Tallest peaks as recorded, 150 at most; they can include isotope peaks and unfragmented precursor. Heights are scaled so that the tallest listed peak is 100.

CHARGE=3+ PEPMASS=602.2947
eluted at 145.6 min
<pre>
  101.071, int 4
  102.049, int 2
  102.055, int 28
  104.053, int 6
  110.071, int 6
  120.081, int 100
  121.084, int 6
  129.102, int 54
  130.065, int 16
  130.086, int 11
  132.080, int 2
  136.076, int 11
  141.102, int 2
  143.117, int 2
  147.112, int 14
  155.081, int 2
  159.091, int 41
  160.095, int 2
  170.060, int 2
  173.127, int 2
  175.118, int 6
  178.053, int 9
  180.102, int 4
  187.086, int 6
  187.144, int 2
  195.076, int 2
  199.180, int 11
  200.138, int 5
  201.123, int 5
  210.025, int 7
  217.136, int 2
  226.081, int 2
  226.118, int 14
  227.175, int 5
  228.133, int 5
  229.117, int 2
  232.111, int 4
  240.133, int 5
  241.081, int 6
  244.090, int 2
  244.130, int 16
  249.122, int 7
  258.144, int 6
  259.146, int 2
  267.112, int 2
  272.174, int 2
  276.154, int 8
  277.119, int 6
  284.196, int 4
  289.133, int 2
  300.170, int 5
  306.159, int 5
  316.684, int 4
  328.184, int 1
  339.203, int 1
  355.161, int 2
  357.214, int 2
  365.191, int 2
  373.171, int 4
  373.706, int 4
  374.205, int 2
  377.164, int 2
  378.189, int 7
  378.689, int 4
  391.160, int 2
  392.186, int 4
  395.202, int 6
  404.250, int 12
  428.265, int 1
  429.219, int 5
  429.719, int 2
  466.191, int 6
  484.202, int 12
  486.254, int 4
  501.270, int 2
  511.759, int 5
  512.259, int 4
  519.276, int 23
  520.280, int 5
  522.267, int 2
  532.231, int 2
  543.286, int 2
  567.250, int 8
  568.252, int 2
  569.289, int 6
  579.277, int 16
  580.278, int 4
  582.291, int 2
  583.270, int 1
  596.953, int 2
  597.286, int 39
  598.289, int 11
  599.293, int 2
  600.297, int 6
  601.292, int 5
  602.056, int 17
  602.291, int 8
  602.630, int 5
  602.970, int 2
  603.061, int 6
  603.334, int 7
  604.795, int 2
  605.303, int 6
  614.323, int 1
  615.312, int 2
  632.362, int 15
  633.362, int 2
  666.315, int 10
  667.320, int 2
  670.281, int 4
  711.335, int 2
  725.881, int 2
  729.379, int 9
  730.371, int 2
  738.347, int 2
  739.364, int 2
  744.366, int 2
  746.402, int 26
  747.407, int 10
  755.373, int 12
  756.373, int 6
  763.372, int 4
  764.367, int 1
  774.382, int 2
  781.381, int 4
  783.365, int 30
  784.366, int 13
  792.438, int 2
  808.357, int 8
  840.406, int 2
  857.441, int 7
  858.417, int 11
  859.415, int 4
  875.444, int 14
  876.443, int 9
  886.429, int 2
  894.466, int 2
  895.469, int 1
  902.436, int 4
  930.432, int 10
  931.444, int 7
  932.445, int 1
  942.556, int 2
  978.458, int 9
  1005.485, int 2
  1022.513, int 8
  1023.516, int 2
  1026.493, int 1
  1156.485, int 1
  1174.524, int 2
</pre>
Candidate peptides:
1. [Gln->pyro-Glu]-QKIDLDSM[Oxidation]ENSERIK	90%
Mods: cyclisation to pyroglutamate on the N-terminus and oxidation on M8
Mass error: -2.8 ppm
Matched intensity: 26%
Bonds covered: 6 of 14
Protein: Centromere protein H (CENPH, Q9H3R5)
Species: Homo sapiens
Precursor neutral mass: 1803.862 Da
Stretches of unproven order: Q1-K2, I3-S7, S11-I14
Peak annotations: imm Q (101.071) | imm E (102.055) | imm M (104.053) | y1-NH3 (130.086) | y1 (147.112) | y3-NH3++ (200.138) | b4-NH3++ (226.118) | b2 (240.133) | y5++ (316.684) | y6-NH3++ (365.191) | y6++ (373.706) | y6++ 13C (374.205) | b7++ (392.186) | y7-H2O++ (429.219) | y7-H2O++ 13C (429.719) | prec+++ (602.291) | prec+++ 13C (602.630) | prec+++ 13C2 (602.970) | y5 (632.362) | y5 13C (633.362) | y6-NH3 (729.379) | y6 (746.402) | y6 13C (747.407) | y13-H2O++ (774.382) | y13++ (783.365) | y7-H2O (857.441) | y7-NH3 (858.417) | y7-NH3 13C (859.415) | y7 (875.444) | y7 13C (876.443) | b8 (930.432) | b10-NH3 (1156.485)

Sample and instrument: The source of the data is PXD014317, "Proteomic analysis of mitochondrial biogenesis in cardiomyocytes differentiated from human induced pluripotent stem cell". Species in the dataset: Homo sapiens and Mus musculus. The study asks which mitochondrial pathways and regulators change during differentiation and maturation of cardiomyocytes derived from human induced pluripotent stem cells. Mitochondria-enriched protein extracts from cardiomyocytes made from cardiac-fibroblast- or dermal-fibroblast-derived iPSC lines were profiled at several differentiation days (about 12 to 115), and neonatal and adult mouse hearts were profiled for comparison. Conditions of this sample: material: iPSC-derived cardiomyocytes; time: day 13 of differentiation; extract: mitochondria-enriched protein extract. Digestion was done with trypsin. Which instrument? Q Exactive.